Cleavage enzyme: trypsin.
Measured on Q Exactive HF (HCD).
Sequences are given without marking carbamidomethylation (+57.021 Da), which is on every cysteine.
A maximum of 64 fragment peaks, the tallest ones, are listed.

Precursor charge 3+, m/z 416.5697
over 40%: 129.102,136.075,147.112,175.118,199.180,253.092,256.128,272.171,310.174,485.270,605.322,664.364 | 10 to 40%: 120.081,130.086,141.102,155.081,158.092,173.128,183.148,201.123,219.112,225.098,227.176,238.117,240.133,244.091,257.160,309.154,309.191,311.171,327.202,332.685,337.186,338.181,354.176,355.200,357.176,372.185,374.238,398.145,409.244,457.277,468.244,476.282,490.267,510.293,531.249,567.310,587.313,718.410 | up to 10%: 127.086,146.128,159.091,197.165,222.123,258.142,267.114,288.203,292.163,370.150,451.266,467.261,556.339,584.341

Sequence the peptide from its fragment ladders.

Precursor m/z = 416.5697, charge = 3+, neutral mass = 1246.687 Da.

y fragments, read from the C-terminus, starting with one water and one proton (19.018):
y1 147.112: +128.094 = K
y2 310.174: +163.062 = Y
y3 409.244: +99.070 = V
y4 510.293: +101.049 = T
y5 567.310: +57.017 = G
y6 664.364: +97.054 = P
From: last y ion; to: whole peptide (MH+); difference: 583.33 = a gap that this step does not resolve

b ions in order from the N-terminus, measured from a proton (1.007):
b2 257.160: +256.153 = a gap that fits K + Q (order open)
b3 372.185: +115.025 = D
b4 485.270: +113.085 = L/I
b5 584.341: +99.071 = V

That gives {256.153}DLVPGTVYK; these steps do not settle the rest. Each L may be isoleucine.

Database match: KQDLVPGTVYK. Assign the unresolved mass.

KQ accounts for the 256.153 gap (calc. 256.154).
Its calculated mass is 1246.692 Da, and the precursor gives 1246.687.

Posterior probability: 99%
Annotated peaks:
136.075 imm(Y)
129.102 y1-H2O
664.364 y6
485.270 b4
310.174 y2
256.128 internal-PGT
147.112 y1
130.086 y1-NH3
567.310 y5
238.117 internal-PGT-H2O
240.133 b2-NH3
332.685 y6^2
372.185 b3
120.081 b2-H2O^2
357.176 internal-QDL
468.244 b4-NH3
457.277 a4
257.160 b2
409.244 y3
354.176 b3-H2O
510.293 y4
556.339 a5
584.341 b5
258.142 internal-GTV
292.163 y2-H2O
467.261 b4-H2O